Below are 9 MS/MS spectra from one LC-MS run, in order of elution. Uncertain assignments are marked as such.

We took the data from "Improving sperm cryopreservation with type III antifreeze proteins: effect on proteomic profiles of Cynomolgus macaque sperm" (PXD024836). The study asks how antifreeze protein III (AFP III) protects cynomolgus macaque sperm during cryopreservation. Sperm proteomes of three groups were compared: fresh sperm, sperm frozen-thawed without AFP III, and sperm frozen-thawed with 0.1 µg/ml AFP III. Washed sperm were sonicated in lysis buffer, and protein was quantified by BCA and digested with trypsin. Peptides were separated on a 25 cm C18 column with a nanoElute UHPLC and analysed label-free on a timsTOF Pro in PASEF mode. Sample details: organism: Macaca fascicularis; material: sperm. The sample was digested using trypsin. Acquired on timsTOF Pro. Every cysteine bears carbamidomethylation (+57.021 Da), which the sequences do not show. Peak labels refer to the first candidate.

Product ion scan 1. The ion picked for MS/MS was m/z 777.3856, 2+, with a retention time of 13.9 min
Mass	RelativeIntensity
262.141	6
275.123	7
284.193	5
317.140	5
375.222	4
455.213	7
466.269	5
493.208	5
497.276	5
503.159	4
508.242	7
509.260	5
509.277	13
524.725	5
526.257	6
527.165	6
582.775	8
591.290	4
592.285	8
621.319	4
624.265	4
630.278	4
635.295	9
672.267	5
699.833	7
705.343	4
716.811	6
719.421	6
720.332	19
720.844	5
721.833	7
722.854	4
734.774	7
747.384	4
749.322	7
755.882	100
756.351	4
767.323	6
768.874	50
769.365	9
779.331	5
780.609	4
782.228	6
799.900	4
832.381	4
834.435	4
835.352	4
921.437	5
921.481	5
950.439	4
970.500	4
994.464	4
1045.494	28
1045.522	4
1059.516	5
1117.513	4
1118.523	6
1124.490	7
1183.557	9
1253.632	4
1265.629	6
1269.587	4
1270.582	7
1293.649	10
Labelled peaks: y2 (262.141), y3 (375.222), b4 (509.277), y10-H2O^2+ (582.775), y5 (591.290), y11^2+ (635.295), b6 (719.421), y6 (720.332), y12^2+ (720.844), precursor-NH3^2+ (768.874), b7 (834.435), y7 (835.352), y9 (1045.494), y11 (1269.587)
Peptide call: LK[+43.0058]SHPLDESEIDK, fairly high
PTMs: carbamylation on K2 | Calculated mass: 1552.7733 Da | Error: -10.7 ppm | Observed mass: 1552.757 Da | Residues the ladder does not order: S3-H4, P5-L6, S9-E10, D12-K13

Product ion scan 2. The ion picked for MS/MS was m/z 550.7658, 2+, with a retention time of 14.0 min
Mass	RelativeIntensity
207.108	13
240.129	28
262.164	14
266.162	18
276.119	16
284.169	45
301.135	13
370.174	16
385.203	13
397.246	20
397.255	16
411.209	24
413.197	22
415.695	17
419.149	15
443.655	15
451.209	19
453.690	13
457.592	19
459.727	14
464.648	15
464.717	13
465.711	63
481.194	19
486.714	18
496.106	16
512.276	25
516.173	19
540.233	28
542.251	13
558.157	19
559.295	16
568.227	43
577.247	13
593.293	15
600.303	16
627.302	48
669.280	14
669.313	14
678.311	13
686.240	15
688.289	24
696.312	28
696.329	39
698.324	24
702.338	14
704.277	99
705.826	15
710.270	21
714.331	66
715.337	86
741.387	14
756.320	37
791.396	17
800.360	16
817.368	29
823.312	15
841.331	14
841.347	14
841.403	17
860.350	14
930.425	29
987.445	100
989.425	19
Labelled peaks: b3-H2O (240.129), y2 (284.169), y3 (397.255), y7-H2O^2+ (413.197), internal SFS[-18.0106]D (419.149), y8^2+ (465.711), y4 (512.276), precursor-NH3^2+ (542.251), y5 (627.302), y6-H2O (678.311), y6 (696.329), b7 (704.277), b8 (817.368), y8 (930.425), y9 (987.445)
Peptide call: LGSFS[-18.0106]DDLHK, low; else LGS[-18.0106]FSDDLHK, very low
The site of the modification is ambiguous.
Observed mass: 1099.517 Da

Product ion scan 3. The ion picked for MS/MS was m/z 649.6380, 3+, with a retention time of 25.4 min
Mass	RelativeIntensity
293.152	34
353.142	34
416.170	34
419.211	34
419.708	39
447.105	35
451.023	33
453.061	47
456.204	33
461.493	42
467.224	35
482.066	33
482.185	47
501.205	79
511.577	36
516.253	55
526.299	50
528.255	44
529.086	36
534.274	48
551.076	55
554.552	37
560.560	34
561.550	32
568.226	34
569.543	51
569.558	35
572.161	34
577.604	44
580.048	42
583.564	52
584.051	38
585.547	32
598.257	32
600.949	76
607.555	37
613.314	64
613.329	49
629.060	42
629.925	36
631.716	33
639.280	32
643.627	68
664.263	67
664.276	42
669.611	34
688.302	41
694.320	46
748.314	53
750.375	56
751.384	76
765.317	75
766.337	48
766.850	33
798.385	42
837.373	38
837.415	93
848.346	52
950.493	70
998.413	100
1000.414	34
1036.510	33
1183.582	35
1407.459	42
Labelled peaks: b4-NH3 (353.142), y7^2+ (419.211), internal SHLE (467.224), b5 (501.205), y4 (526.299), y5 (613.329), precursor-H2O^3+ (643.627), b6 (664.276), y6 (750.375), b7 (765.317), y7 (837.415), b8-H2O (848.346), y8 (950.493)
Peptide call: QAST[-18.0106]MYTTMLSHSHLEK, very low; else QAS[-18.0106]TMYTTMLSHSHLEK, very low; else QASTMYTT[-18.0106]MLSHSHLEK, very low; else QASTMYT[-18.0106]TMLSHSHLEK, very low
The site of the modification is ambiguous.
Observed mass: 1945.892 Da

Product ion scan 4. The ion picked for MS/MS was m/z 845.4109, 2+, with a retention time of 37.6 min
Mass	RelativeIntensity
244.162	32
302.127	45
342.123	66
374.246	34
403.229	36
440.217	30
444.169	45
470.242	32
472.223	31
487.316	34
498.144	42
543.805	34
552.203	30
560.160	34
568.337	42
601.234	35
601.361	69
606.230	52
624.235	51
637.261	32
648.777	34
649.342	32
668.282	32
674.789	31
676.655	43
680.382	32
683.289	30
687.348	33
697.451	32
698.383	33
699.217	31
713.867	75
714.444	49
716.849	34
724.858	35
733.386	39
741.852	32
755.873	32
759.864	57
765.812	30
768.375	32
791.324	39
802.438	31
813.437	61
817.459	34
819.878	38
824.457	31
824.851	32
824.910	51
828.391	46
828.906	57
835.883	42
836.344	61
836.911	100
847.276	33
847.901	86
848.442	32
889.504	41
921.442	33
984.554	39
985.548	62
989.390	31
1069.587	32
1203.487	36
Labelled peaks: y3 (374.246), y4 (487.316), y5 (601.361), y6 (714.444), precursor-NH3^2+ (836.911)
Peptide call: SSLTDDNNEINLNIK, medium
Observed mass: 1688.807 Da

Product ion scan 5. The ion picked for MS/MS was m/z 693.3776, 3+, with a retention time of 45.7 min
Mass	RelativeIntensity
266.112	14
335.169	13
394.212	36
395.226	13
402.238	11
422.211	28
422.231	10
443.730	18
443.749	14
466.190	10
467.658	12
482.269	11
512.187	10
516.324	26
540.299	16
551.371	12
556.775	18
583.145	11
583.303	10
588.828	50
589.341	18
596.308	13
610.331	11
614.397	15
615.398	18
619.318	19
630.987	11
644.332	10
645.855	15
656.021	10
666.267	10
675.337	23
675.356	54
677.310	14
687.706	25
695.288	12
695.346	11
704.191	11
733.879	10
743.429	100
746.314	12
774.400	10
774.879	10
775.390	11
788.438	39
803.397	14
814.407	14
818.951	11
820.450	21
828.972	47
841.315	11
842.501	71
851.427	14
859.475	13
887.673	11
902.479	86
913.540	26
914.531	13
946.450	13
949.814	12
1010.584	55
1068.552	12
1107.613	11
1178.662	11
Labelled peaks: internal PS[-18.0106]PA (335.169), y3 (402.238), b4 (422.211), b12^2+ (583.303), y11^2+ (588.828), y5 (614.397), y12^2+ (645.855), b7 (675.356), precursor-NH3^3+ (687.706), y6 (743.429), b8 (788.438), y16-NH3^2+ (820.450), y16^2+ (828.972), y7 (842.501), b9 (902.479), y8 (913.540), y9 (1010.584), b11 (1068.552)
Peptide call: IGNHPGVLNPS[-18.0106]PAVEVLQVR, fairly high
PTMs: dehydration on S11 | Calculated mass: 2077.1433 Da | Error: -15.5 ppm | Observed mass: 2077.111 Da | Residues the ladder does not order: I1-H4, P5-V7, P10-S11, V16-L17, Q18-R20

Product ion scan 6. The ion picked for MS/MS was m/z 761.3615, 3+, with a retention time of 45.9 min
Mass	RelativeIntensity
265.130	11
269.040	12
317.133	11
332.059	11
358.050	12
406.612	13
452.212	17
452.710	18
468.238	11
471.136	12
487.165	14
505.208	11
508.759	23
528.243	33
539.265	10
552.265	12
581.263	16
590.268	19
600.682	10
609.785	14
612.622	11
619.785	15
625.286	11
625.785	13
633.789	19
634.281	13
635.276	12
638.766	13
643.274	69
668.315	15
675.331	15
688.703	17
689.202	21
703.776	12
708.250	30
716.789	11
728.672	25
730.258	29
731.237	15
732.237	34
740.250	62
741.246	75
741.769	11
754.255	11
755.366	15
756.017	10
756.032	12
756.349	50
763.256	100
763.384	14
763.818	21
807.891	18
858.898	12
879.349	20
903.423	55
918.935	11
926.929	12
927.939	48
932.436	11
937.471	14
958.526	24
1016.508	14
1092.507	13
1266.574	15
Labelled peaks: b3 (317.133), y7^2+ (452.212), y7^2+ isotope (452.710), b9^2+ (468.238), y8^2+ (508.759), y4 (528.243), y9^2+ (552.265), b11-H2O^2+ (581.263), b11^2+ (590.268), y10^2+ (609.785), b12^2+ (633.789), y5 (643.274), b6 (668.315), precursor-H2O^3+ (755.366), y6 (756.349), y14^2+ (807.891), y7 (903.423), y16^2+ (926.929), y8 (1016.508), b12 (1266.574)
Peptide call: VCGIHTGPLEDSLFLDHSER, high
PTMs: only the fixed ones | Calculated mass: 2281.0797 Da | Error: -7.5 ppm | Observed mass: 2281.063 Da | Peptide ends: one end was not made by the enzyme | Residues the ladder does not order: V1-G3, H5-T6, G7-L9, H17-R20

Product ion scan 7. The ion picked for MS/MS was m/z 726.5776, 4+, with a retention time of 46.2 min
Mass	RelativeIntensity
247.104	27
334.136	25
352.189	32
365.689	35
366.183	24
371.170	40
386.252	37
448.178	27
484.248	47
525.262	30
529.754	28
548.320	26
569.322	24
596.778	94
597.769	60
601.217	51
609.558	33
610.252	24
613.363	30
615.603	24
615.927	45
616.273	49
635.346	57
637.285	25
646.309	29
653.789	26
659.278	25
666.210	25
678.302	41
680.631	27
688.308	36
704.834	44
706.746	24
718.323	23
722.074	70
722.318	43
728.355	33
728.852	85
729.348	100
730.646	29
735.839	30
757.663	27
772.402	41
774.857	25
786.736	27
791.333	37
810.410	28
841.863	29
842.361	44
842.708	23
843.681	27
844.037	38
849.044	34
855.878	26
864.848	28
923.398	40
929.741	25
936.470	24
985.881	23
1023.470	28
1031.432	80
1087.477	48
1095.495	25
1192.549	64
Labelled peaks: internal PCL (371.170), b9^2+ (529.754), y4 (548.320), y9^2+ (596.778), y14^3+ (615.927), b5 (616.273), y5 (635.346), y10^2+ (678.302), precursor-H2O^4+ (722.074), precursor-NH3^4+ (722.318), b6 (729.348), y6 (772.402), b13^2+ (774.857), y12^2+ (791.333), y13^2+ (841.863), y13^2+ isotope (842.361), y20^3+ (849.044), y14^2+ (923.398), y16^2+ (1031.432), y8 (1095.495), y9 (1192.549)
Peptide call: TEKPCLLSEYTEN[-17.0265]YPCYHSYLPR, medium
Observed mass: 2902.281 Da

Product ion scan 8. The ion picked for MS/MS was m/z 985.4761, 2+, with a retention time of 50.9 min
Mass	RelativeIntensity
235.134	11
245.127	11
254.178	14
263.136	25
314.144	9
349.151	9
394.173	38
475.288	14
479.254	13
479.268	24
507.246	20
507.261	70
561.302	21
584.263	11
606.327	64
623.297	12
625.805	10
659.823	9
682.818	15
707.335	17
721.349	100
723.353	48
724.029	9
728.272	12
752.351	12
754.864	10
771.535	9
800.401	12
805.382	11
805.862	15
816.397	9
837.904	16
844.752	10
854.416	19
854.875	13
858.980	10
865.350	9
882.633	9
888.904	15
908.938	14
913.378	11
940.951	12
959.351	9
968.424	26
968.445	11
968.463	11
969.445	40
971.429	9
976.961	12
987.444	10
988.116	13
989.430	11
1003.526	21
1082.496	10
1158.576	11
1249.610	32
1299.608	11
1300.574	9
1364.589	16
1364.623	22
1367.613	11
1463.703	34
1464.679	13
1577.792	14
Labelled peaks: b2-H2O (245.127), b2 (263.136), b3 (394.173), b4 (507.261), b5 (606.327), y14^2+ (682.818), y7 (707.335), b6 (721.349), y15-H2O^2+ (723.353), b7-H2O (800.401), y17^2+ (854.416), y10 (968.445), precursor-NH3^2+ (976.961), b11-H2O (1158.576), y13 (1249.610), y14 (1364.623), y15 (1463.703)
Peptide call: YVMIVDPAISSSGPAGSYR, fairly high
PTMs: none | Calculated mass: 1968.9615 Da | Error: -12.1 ppm | Observed mass: 1968.938 Da | Residues the ladder does not order: Y1-V2, P7-I9, G13-R19

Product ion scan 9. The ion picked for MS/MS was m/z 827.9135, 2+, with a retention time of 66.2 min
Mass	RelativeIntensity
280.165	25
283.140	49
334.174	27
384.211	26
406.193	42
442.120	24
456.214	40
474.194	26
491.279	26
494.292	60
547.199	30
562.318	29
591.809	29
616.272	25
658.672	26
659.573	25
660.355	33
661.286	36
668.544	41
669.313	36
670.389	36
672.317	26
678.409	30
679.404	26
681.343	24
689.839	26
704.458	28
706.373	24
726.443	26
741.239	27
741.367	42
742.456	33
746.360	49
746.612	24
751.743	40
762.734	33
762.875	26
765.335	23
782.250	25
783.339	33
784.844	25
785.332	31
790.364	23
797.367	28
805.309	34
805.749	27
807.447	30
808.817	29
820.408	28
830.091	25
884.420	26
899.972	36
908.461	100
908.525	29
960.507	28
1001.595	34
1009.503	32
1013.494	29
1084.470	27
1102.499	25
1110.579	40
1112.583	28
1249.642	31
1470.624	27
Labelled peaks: b3 (406.193), y4 (494.292), y6 (678.409), y12^2+ (689.839), y8 (908.461)
Peptide call: YLELNNN[+0.9840]DIASFLK, low
Observed mass: 1653.812 Da